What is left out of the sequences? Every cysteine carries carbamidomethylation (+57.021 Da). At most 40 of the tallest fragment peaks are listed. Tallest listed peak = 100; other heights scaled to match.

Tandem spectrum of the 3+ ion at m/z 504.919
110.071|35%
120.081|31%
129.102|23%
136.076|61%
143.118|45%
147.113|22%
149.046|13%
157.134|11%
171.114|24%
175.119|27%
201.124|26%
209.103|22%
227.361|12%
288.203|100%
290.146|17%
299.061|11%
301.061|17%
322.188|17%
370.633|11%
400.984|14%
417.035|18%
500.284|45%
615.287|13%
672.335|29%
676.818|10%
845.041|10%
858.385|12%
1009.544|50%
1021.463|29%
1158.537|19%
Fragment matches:
* 175.119 = y1 +R
* 288.203 = y2 +L
* 500.284 = y4 +PD
* 858.385 = y7 +QDD
* 1021.463 = y8 +Y
* 1158.537 = y9 +H
* 615.287 = y10++ +A
* 171.114 = b2 +VA
* 143.118 = a2
* 209.103 = int(AH)
* 322.188 = int(IAH)
* 110.071 = Imm-H
* 136.076 = Imm-Y
Best match: VAIAHYQDDPDLR
Reliability: firm, 99%
Next best: nothing close
Mods: none; Formula: C66H101N19O22; Matched intensity: 58%; Bond coverage: 8 of 12; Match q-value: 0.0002; Species: Homo sapiens; Measured neutral mass: 1511.735 Da; Residues the ladder does not order: V1-A2, Q7-D9, P10-D11

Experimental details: The sample was taken from Homo sapiens. Sample conditions: strain: ARPE-19; material: late endosomes; genotype: wild type. Cleavage enzyme: trypsin. The instrument used was Q Exactive HF.